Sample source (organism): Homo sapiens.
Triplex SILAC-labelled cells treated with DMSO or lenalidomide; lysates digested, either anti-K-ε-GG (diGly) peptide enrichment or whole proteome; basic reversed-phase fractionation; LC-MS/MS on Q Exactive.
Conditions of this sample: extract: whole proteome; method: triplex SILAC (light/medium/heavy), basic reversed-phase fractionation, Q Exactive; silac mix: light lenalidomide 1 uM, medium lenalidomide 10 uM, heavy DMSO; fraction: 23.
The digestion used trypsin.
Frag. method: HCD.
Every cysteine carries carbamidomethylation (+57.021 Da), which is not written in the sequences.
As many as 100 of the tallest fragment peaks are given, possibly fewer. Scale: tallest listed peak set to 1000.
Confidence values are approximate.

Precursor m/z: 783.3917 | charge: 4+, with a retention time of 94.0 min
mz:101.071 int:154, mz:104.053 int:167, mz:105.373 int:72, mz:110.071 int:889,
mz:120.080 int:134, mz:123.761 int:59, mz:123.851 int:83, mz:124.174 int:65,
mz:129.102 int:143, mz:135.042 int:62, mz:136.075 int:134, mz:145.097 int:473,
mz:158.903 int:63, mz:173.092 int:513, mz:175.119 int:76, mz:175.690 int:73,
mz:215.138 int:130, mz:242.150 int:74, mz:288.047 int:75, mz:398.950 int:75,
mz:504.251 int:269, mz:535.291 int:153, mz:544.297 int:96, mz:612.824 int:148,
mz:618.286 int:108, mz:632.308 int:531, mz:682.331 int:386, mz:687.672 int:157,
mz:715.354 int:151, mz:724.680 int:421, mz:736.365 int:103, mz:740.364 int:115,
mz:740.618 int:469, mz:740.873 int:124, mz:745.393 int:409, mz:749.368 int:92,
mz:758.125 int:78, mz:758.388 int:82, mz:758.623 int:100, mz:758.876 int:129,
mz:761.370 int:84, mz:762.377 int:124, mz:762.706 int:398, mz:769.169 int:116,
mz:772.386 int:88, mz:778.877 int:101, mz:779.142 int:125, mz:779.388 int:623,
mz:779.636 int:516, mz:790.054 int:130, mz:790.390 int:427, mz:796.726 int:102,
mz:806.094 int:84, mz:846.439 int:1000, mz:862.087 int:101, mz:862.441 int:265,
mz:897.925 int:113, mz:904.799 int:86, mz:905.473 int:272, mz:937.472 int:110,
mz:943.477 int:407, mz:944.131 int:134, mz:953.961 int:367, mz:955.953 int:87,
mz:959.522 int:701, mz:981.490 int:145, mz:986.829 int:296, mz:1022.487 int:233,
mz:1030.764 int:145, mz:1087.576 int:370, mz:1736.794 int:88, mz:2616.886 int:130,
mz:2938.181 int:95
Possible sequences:
- TAMDKADELYDRVDGLLHQLTLQSNQR (prob. 90%)
Modifications: none
Chemical formula: C132H216N40O46S
Theoretical neutral mass: 3129.5513 Da
Precursor mass error: -4.3 ppm
Intensity explained: 51%
Protein match: Puratrophin-1 (PLEKHG4, Q58EX7)
Position in protein: 419-445
Taxon: Homo sapiens
Observed mass: 3129.538 Da
Stretches of unproven order: T1-A2, M3-D4, K5-A6, D7-L17, S24-Q26
Fragment matches: y7 at 846.439, immonium H at 110.071, y8 at 959.522, y5 at 632.308, b2 at 173.092, a2 at 145.097, b19³⁺ at 724.680, y6 at 745.393, y9 at 1087.576, b17²⁺ at 953.961, y25³⁺ at 986.829, y4 at 504.251, b18²⁺ at 1022.487, immonium M at 104.053, immonium Q at 101.071, y9-H2O²⁺ at 535.291, y10²⁺ at 612.824, immonium Y at 136.075, internal LT at 215.138, p-NH3⁴⁺ at 779.142, b20³⁺ at 762.377, b6 at 618.286, y9²⁺ at 544.297, y23³⁺ at 904.799, y1 at 175.119, internal QL at 242.150